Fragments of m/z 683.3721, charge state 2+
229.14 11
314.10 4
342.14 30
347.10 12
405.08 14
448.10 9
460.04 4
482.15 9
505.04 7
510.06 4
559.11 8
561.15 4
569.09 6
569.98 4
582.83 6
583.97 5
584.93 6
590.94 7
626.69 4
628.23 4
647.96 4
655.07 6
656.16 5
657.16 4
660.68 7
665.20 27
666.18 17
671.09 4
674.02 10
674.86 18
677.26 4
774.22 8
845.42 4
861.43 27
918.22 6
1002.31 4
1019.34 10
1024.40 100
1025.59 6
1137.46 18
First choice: NNIYSVNITSIK 99%
Modified residues: none
Chemical formula: C60H100N16O20
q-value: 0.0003
Ions assigned:
347.10 y3
448.10 y4
561.15 y5
774.22 y7
861.43 y8
1024.40 y9
1137.46 y10
569.09 y10^2
342.14 b3
505.04 b4
918.22 b8
1019.34 b9
1002.31 b9-NH3
314.10 a3
1025.59 y9+i

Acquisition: Protease: trypsin. Which instrument and fragmentation? Orbitrap Fusion Lumos and CID. Fragments were measured at unit resolution, so match them within 0.5 m/z.